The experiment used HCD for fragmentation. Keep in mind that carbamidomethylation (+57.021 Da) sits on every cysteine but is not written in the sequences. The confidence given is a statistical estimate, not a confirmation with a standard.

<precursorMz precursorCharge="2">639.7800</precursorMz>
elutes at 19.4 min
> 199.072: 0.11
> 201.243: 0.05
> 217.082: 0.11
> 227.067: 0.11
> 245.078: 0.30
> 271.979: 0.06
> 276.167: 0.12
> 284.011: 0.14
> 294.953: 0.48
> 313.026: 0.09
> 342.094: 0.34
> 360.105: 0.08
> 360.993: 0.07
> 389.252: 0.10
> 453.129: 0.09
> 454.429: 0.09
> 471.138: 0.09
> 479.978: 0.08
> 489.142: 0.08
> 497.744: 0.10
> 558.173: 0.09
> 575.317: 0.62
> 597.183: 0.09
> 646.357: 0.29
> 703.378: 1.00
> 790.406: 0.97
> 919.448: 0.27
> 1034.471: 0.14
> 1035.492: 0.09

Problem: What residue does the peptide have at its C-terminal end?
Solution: R (arginine).

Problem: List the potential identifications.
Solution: EDDESGAGELTR
Certainty: 99%

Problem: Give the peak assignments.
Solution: 217.08 [a2], 227.07 [b2-H2O], 245.08 [b2], 276.17 [y2], 342.09 [b3-H2O], 360.11 [b3], 389.25 [y3], 471.14 [b4-H2O], 489.14 [b4], 558.17 [b5-H2O], 575.32 [y5], 646.36 [y6], 703.38 [y7], 790.41 [y8], 919.45 [y9], 1034.47 [y10]

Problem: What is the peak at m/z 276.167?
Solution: The signal at m/z 276.167 corresponds to y2, namely the last 2 residues (TR), charge 1+.

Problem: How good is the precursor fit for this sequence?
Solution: Theory gives m/z 639.7759; the error is then +6.5 ppm.

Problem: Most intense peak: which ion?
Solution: The m/z 703.378 peak is y7, meaning the last 7 residues (GAGELTR), charge 1+.

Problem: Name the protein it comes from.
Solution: DNA replication licensing factor MCM7 (MCM7, P33993), residues 310 to 321.